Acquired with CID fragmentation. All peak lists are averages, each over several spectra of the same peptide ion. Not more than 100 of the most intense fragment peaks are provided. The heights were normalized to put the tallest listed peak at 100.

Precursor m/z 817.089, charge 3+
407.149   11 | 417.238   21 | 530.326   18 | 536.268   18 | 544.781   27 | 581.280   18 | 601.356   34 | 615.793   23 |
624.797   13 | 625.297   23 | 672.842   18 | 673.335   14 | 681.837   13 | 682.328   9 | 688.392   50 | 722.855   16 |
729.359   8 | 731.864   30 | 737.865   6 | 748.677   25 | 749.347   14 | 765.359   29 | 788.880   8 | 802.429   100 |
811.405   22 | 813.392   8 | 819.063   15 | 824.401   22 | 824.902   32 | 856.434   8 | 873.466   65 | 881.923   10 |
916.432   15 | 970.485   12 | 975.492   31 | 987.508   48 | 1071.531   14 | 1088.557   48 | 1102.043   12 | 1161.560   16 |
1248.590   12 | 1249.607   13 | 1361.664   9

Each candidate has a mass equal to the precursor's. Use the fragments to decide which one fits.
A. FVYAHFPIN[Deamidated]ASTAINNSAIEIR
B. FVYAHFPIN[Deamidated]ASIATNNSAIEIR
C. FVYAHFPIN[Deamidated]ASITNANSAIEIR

Result: C, FVYAHFPIN[Deamidated]ASITNANSAIEIR.

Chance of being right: 99%
Fragment matches: 417.238 -> y3, 530.326 -> y4, 601.356 -> y5, 688.392 -> y6, 802.429 -> y7, 873.466 -> y8, 987.508 -> y9, 1088.557 -> y10, 544.781 -> y10^2, 737.865 -> y14^2, 1102.043 -> y20^2, 765.359 -> b6, 975.492 -> b8, 1161.560 -> b10, 581.280 -> b10^2, 1248.590 -> b11, 624.797 -> b11^2, 1361.664 -> b12, 731.864 -> b13^2, 788.880 -> b14^2, 824.401 -> b15^2, 856.434 -> y8-NH3, 970.485 -> y9-NH3, 1071.531 -> y10-NH3, 536.268 -> y10-NH3^2, 729.359 -> y14-NH3^2, 615.793 -> b11-H2O^2, 722.855 -> b13-H2O^2, 916.432 -> b17-NH3^2, 811.405 -> prec-NH3^3, 824.902 -> b15^2 isotope, 1249.607 -> b11 isotope